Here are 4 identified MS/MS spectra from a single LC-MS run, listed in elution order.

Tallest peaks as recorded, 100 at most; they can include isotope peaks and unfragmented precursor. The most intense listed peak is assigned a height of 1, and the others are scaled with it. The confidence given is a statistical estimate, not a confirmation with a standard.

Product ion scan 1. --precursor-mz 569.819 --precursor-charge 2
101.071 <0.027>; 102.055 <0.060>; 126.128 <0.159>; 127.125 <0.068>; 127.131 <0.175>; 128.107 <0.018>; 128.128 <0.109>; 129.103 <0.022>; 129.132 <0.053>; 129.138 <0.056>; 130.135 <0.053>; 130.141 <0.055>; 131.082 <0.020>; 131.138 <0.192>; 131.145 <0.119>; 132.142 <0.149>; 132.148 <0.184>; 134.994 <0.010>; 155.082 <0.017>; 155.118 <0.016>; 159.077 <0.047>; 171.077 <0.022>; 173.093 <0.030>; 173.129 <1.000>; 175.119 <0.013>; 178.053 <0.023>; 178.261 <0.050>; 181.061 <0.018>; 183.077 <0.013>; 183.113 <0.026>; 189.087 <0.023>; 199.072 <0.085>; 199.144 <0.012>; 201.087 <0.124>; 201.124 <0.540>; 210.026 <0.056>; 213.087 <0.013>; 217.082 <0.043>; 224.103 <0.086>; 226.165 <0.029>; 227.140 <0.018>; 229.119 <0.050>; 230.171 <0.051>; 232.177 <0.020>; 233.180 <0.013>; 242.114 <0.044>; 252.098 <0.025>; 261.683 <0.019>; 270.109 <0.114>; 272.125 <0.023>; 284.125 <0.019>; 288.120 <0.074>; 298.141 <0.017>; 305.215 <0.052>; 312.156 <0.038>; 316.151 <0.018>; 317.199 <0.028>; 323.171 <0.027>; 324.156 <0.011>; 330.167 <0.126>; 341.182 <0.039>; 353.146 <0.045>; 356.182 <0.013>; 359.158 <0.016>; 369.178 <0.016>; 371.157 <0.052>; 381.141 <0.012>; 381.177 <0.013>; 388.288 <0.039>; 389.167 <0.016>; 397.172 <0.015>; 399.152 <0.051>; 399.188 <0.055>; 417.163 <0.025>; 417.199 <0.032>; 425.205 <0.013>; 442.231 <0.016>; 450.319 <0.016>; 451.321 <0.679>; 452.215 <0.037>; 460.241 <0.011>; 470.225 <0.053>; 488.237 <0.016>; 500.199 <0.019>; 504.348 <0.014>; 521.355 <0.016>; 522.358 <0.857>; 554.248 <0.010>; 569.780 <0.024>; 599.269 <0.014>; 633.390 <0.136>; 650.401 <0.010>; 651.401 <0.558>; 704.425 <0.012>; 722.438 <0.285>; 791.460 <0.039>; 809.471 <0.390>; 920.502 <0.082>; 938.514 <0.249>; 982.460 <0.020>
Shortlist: {"TVESAEAK(tmtpro)": 0.99}
Formula: C42[13C]7H84N10[15N]2O18 | Theoretical neutral mass: 1137.6202 Da | From protein: Titin (Ttn, A0A5K1VVQ9) | Residues: 34771-34778
Assigned peaks: 173.129 a2, 522.358 y2, 451.321 y1, 651.401 y3, 201.124 b2, 809.471 y5, 722.438 y4, 938.514 y6, 131.138 reporter, 132.148 reporter, 127.131 reporter, 126.128 reporter, 132.142 reporter, 633.390 y3-H2O, 330.167 b3, 201.087 AE internal, 131.145 reporter, 270.109 ESA-H2O internal, 128.128 reporter, 199.072 ES-H2O internal, 920.502 y6-H2O, 288.120 ESA internal, 127.125 reporter, 102.055 E immonium, 129.138 reporter, 399.188 b4-H2O, 130.141 reporter, 470.225 b5-H2O, 129.132 reporter, 130.135 reporter, 305.215 cleaved tag, 229.119 VE internal, 159.077 SA internal, 217.082 ES internal, 791.460 y5-H2O, 312.156 b3-H2O, 417.199 b4, 173.093 AE-CO internal, 183.113 b2-H2O, 417.163 ESAE internal, 272.125 AEA internal, 189.087 ES-CO internal, 131.082 SA-CO internal, 316.151 VES internal, 298.141 VES-H2O internal, 488.237 b5, 359.158 SAEA internal, 599.269 b6-H2O, 504.348 y2-H2O, 183.077 AE-H2O internal, 704.425 y4-H2O, 460.241 a5

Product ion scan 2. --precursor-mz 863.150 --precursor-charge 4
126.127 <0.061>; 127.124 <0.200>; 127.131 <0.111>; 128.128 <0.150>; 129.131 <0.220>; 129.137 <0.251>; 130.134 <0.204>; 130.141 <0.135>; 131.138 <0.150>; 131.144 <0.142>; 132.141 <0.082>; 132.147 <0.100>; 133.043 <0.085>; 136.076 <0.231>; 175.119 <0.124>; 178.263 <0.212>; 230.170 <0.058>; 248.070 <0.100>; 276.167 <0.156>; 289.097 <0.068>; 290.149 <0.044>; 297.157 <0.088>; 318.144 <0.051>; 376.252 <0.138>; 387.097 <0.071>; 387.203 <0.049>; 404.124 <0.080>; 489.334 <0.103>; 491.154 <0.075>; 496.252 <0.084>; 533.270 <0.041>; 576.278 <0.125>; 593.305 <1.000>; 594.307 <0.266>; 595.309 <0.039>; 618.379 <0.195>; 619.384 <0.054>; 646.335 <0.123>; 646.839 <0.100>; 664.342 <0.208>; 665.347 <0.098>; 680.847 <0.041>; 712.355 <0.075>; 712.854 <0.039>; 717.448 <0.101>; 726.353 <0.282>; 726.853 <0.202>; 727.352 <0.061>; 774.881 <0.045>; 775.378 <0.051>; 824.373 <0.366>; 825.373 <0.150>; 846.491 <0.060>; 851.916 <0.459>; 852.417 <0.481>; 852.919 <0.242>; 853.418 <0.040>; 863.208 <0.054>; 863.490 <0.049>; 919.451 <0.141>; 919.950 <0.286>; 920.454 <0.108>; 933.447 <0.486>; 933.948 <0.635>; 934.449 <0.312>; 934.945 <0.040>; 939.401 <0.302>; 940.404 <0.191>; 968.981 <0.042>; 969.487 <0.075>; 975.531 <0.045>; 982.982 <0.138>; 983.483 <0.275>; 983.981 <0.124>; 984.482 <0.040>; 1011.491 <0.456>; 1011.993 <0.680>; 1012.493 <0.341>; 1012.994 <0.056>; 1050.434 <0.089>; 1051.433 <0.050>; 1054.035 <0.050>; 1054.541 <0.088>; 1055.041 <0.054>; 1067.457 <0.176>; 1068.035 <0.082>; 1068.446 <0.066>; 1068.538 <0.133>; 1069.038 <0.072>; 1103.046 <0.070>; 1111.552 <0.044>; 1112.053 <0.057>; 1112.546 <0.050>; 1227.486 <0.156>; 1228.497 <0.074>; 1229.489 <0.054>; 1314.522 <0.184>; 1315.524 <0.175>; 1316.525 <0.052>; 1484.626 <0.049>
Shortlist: {"(tmtpro)-ALEVEEC(cam)RC(cam)PPGYVGLSC(cam)QDC(cam)APGYTR as its M+1 isotope": 0.99}
Formula: C138[13C]7H227N39[15N]2O48S4 | Theoretical neutral mass: 3447.5641 Da | From protein: Basement membrane-specific heparan sulfate proteoglycan core protein (Hspg2, Q05793) | Residues: 1524-1550
Assigned peaks: 593.305 y5, 1011.993 b15(2+)+i, 933.948 b13(2+)+i, 933.447 b13(2+), 852.417 b12(2+)+i, 851.916 b12(2+), 1011.491 b15(2+), 824.373 y7, 1012.493 b15(2+)+2i, 934.449 b13(2+)+2i, 939.401 y8, 726.353 b9(2+), 983.483 b14(2+)+i, 594.307 y5+i, 129.137 reporter, 852.919 b12(2+)+2i, 136.076 Y immonium, 129.131 reporter, 664.342 y6, 130.134 reporter, 726.853 b9(2+)+i, 127.124 reporter, 618.379 b3, 940.404 y8+i, 1314.522 y11, 1067.457 y9, 1315.524 y11+i, 276.167 y2, 1227.486 y10, 131.138 reporter, 825.373 y7+i, 128.128 reporter, 131.144 reporter, 982.982 b14(2+), 376.252 b1, 130.141 reporter, 1068.538 b16(2+)+i, 576.278 y5-NH3, 983.981 b14(2+)+2i, 175.119 y1, 646.335 b8(2+), 127.131 reporter, 489.334 b2, 717.448 b4, 646.839 b8(2+)+i, 248.070 SC(cam) internal, 132.147 reporter, 665.347 y6+i, 1050.434 y9-NH3, 297.157 y5(2+), 133.043 C(cam) immonium, 496.252 y4, 132.141 reporter, 1068.035 b16(2+), 404.124 C(cam)QD internal, 491.154 SC(cam)QD internal, 1228.497 y10+i, 1069.038 b16(2+)+2i, 1103.046 b17-NH3(2+), 289.097 C(cam)Q internal, 727.352 b9(2+)+2i, 126.127 reporter, 846.491 b5, 1112.053 b17(2+)+i, 1012.994 b15(2+)+3i, 619.384 b3+i, 1316.525 y11+2i, 318.144 PGY internal, 775.378 b10(2+)+i, 1112.546 b17(2+)+2i, 1051.433 y9-NH3+i, 1484.626 y13, 975.531 b6, 774.881 b10(2+), 1111.552 b17(2+), 984.482 b14(2+)+3i, 853.418 b12(2+)+3i, 934.945 b13(2+)+3i, 595.309 y5+2i

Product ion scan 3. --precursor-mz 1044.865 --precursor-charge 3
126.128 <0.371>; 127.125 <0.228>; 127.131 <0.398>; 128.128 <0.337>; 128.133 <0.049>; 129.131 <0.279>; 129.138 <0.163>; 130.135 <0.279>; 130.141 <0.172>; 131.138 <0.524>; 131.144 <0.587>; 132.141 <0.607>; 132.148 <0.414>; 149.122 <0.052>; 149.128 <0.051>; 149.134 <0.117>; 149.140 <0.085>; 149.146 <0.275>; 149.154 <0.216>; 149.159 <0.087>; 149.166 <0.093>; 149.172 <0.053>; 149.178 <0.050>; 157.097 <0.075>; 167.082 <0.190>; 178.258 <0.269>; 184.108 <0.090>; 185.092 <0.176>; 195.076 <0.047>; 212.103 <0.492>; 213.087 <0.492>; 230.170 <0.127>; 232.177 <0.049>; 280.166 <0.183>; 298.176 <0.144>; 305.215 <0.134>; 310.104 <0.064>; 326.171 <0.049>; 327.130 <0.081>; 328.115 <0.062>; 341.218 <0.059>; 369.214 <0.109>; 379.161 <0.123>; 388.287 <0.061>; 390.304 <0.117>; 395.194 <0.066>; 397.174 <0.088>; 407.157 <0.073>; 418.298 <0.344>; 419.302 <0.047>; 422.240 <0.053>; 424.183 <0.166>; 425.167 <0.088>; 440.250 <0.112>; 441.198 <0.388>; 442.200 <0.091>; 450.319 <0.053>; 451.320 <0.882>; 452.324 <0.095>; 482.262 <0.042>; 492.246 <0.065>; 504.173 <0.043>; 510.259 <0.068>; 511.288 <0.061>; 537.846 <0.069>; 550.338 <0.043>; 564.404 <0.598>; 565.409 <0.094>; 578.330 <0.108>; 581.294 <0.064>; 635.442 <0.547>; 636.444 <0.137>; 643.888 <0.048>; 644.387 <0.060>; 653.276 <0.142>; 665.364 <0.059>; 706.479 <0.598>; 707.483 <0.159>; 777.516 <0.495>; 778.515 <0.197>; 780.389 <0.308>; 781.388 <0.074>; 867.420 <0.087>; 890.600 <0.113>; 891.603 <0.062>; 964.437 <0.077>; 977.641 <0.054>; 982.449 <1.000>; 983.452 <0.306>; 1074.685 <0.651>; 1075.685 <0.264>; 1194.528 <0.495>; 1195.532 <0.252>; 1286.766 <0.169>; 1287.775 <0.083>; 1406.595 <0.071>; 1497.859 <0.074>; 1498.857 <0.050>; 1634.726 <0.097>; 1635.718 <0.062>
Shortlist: {"(tmtpro)-LC(cam)SDSDPDPDLDPNPDPSLAAALK(tmtpro) as its M+1 isotope": 0.99}
Formula: C122[13C]14H217N29[15N]4O48S | Theoretical neutral mass: 3130.5626 Da | From protein: Amino acid permease/ SLC12A domain-containing protein (Q8C6Y2) | Residues: 28-51
Assigned peaks: 982.449 b6, 451.320 y1, 1074.685 y8, 132.141 reporter, 706.479 y4, 564.404 y2, 131.144 reporter, 635.442 y3, 131.138 reporter, 777.516 y5, 1194.528 b8, 213.087 DP internal, 212.103 PN internal, 132.148 reporter, 127.131 reporter, 441.198 DPDL internal, 126.128 reporter, 418.298 b1, 128.128 reporter, 780.389 b4, 983.452 b6+i, 130.135 reporter, 129.131 reporter, 1075.685 y8+i, 1195.532 b8+i, 127.125 reporter, 778.515 y5+i, 167.082 PS-H2O internal, 280.166 PSL-H2O internal, 185.092 PS internal, 130.141 reporter, 1286.766 y10, 424.183 DPNP internal, 129.138 reporter, 707.483 y4+i, 298.176 PSL internal, 653.276 PDPDLD internal, 636.444 y3+i, 305.215 cleaved tag, 390.304 a1, 890.600 y6, 440.250 PSLAA internal, 369.214 PSLA internal, 578.330 b2, 1634.726 b12, 452.324 y1+i, 565.409 y2+i, 442.200 DPDL internal+i, 184.108 PN-CO internal, 397.174 PDPS internal, 425.167 DPDP internal, 867.420 b5, 1287.775 y10+i, 327.130 DPN internal, 964.437 b6-H2O, 157.097 PS-CO internal, 1497.859 y12, 781.388 b4+i, 537.846 y8(2+), 510.259 PDPSL internal, 581.294 PDPSLA internal, 328.115 DPD internal, 1635.718 b12+i, 891.603 y6+i, 511.288 PSLAAA internal, 644.387 y10(2+)+i, 665.364 b3, 977.641 y7, 1498.857 y12+i, 326.171 PDL internal, 128.133 reporter, 643.888 y10(2+), 419.302 b1+i, 550.338 a2

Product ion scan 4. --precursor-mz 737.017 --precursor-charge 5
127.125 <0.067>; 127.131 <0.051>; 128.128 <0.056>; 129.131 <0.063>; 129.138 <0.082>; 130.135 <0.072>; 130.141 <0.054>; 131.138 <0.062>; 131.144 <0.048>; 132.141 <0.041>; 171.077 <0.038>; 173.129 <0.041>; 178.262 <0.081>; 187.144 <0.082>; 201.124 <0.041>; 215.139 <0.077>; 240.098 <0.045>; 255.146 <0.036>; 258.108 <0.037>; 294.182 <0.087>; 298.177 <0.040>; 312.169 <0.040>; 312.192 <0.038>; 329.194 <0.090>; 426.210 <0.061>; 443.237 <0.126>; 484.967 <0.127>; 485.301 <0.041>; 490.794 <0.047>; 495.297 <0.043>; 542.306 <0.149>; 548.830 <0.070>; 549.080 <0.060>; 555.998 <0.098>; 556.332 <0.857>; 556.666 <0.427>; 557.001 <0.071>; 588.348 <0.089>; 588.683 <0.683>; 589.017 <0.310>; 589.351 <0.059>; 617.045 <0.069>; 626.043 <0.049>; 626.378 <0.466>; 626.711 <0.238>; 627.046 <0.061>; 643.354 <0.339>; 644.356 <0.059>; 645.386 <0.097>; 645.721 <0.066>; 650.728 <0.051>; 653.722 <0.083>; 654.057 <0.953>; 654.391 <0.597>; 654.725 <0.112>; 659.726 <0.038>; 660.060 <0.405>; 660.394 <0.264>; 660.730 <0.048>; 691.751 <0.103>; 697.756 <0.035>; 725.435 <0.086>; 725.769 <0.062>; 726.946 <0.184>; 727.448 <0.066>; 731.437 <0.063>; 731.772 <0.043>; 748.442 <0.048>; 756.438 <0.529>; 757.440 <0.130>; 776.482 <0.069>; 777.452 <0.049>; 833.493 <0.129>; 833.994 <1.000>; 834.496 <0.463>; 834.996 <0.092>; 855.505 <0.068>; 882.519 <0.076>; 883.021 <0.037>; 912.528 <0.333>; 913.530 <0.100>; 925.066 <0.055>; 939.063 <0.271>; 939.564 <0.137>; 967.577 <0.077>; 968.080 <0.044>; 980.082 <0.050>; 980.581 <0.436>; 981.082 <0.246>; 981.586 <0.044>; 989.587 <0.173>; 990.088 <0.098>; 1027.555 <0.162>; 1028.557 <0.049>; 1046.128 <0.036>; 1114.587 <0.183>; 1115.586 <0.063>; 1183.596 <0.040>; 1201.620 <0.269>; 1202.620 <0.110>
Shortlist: {"(tmtpro)-K(tmtpro)YRIPADVDPLTITSSLSSDGVLTVNGPR as its M+1 isotope": 0.99}
Formula: C150[13C]14H273N39[15N]4O51 | Theoretical neutral mass: 3679.0442 Da | From protein: Alpha-crystallin B chain (Cryab, P23927) | Residues: 121-149
Assigned peaks: 833.994 b9(2+), 556.332 b9(3+), 588.683 b10(3+), 756.438 y7, 626.378 b11(3+), 834.496 b9(2+)+i, 980.581 b12-H2O(2+), 556.666 b9(3+)+i, 660.060 b12(3+), 643.354 y6, 912.528 y9, 589.017 b10(3+)+i, 939.063 b11(2+), 1201.620 y12, 660.394 b12(3+)+i, 981.082 b12-H2O(2+)+i, 626.711 b11(3+)+i, 726.946 b7(2+), 1114.587 y11, 989.587 b12(2+), 1027.555 y10, 542.306 y5, 939.564 b11(2+)+i, 757.440 y7+i, 484.967 b7(3+), 443.237 y4, 1202.620 y12+i, 913.530 y9+i, 990.088 b12(2+)+i, 834.996 b9(2+)+2i, 329.194 y3, 294.182 PLT-H2O internal, 129.138 reporter, 187.144 LT-CO internal, 215.139 LT internal, 882.519 b10(2+), 130.135 reporter, 557.001 b9(3+)+2i, 776.482 b8(2+), 855.505 y8, 127.125 reporter, 727.448 b7(2+)+i, 731.437 b14(3+), 1115.586 y11+i, 129.131 reporter, 131.138 reporter, 426.210 y4-NH3, 627.046 b11(3+)+2i, 644.356 y6+i, 589.351 b10(3+)+2i, 128.128 reporter, 130.141 reporter, 127.131 reporter, 1028.557 y10+i, 660.730 b12(3+)+2i, 131.144 reporter, 981.586 b12-H2O(2+)+2i, 731.772 b14(3+)+i, 485.301 b7(3+)+i, 173.129 SL-CO internal, 201.124 SL internal, 132.141 reporter, 312.169 y3-NH3, 312.192 PLT internal, 883.021 b10(2+)+i, 1046.128 b13(2+), 255.146 y2-NH3, 697.756 b13(3+)

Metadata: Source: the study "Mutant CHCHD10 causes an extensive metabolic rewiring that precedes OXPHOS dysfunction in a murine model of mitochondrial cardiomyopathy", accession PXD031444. Sample organism: Mus musculus. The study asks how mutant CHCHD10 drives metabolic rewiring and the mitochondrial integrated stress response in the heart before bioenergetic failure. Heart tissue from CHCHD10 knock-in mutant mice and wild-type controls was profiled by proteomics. Experimental condition: material: heart. Proteins were subjected to digestion with trypsin. Instrument: Orbitrap Fusion Lumos, HCD.